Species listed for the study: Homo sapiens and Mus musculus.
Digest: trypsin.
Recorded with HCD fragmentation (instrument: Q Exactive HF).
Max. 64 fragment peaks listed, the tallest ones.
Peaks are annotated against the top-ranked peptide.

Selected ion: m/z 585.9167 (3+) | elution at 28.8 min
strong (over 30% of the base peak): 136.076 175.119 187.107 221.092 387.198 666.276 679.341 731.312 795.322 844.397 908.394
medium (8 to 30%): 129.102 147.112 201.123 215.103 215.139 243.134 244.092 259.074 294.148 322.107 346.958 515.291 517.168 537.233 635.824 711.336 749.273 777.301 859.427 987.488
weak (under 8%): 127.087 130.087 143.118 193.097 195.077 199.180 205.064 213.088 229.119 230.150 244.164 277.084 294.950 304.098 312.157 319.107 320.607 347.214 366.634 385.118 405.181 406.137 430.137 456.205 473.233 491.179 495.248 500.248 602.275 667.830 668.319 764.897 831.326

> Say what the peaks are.
129.102: y1-18 | 130.087: y1-17 | 147.112: y1 | 187.107: a2 | 215.103: b2 | 230.150: y2-64 | 294.148: y2 | 319.107: M[+15.9949]GN internal | 405.181: y3-18 | 406.137: M[+15.9949]GNS internal | 473.233: y4-64 | 491.179: b4 | 537.233: y4 | 602.275: y5-64 | 666.276: y5 | 749.273: b7 | 777.301: y6-18 | 795.322: y6 | 831.326: b8-17 | 908.394: y7

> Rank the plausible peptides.
DVEM[+15.9949]GNSVIEENEM[+15.9949]K - very strong, 99%

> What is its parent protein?
Excitatory amino acid transporter 1 (SLC1A3, P43003, Homo sapiens), residues 506 to 520; it is shared, with other genes numbering 1.